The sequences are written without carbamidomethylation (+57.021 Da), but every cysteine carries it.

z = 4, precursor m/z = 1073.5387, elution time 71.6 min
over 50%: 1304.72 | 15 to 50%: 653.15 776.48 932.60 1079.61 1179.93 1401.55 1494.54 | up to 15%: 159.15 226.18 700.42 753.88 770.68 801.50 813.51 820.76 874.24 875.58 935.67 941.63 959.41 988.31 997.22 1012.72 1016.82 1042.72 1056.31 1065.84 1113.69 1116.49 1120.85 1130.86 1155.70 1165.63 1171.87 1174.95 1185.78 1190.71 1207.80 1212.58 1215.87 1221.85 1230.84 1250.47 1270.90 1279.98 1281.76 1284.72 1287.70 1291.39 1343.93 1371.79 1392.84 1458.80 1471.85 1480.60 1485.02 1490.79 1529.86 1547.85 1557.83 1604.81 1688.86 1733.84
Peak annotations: immonium W (159.15) | y12^2 (653.15) | b6 (700.42) | y7 (776.48) | b7 (813.51) | y8 (875.58) | y9 (932.60) | b8 (941.63) | b9 (1042.72) | y10 (1079.61) | y21^2 (1130.86) | b10 (1155.70) | b21^2 (1179.93) | y11-NH3 (1190.71) | y11 (1207.80) | b23-H2O^2 (1270.90) | b11 (1284.72) | y12-NH3 (1287.70) | y12 (1304.72) | b12 (1371.79) | b26^2 (1401.55) | b13 (1458.80) | y13 (1490.79) | b27^2 (1494.54) | y14 (1547.85) | b14 (1557.83) | y15 (1604.81) | b15 (1688.86) | y16 (1733.84)
Suggested sequence: SIRPMDIQTIESSVMKTNNLVTVEGGWPQFGVGAEICAR (prob. 99%)
Precursor mass error: +0.5 ppm
Intensity explained: 66%
Protein match: Pyruvate dehydrogenase E1 component subunit beta (PDHB, A0A6J0TU79)
Residues the ladder does not order: S1-D6, K16-N18, N19-V21, T22-V23, G33-R39

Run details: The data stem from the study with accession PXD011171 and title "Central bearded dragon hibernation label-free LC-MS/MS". The origin of the sample is Pogona vitticeps. Enzyme: trypsin. Acquired on Orbitrap Fusion Lumos. Expect fragment mass errors of up to 0.5 m/z.